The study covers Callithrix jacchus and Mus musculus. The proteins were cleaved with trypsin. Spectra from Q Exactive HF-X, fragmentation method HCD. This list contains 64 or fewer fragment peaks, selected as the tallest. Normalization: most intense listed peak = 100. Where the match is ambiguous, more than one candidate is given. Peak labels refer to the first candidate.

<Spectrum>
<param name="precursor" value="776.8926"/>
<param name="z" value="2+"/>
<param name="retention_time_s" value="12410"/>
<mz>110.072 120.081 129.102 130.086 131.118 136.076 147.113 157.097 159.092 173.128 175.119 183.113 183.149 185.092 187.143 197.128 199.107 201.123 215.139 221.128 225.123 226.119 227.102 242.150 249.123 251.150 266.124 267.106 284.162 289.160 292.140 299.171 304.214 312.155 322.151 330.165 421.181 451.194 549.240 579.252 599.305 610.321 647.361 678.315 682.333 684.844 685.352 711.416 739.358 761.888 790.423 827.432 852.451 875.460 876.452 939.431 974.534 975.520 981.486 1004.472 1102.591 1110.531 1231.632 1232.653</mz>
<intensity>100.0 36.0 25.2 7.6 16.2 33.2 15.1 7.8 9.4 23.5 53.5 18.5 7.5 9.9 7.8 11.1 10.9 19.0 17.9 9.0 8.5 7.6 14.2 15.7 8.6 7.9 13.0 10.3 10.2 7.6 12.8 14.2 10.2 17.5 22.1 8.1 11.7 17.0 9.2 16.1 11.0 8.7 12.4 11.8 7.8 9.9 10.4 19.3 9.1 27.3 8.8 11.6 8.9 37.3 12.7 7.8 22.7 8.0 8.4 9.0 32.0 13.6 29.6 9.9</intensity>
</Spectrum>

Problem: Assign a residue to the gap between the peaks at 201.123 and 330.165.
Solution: gap=129.042; residue=glutamate (E); residue mass=129.043

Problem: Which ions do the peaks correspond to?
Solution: 147.113: y1 +K, 610.321: y5, 739.358: y6 +E, 852.451: y7 +L, 981.486: y8 +E, 1110.531: y9 +E, 201.123: b2 +VT, 330.165: b3 +E, 129.102: y1-H2O, 130.086: y1-NH3, 183.113: b2-H2O, 312.155: b3-H2O, 173.128: a2, 120.081: F immonium

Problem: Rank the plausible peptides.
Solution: VTEIEELENTTFK
Posterior probability: 0.99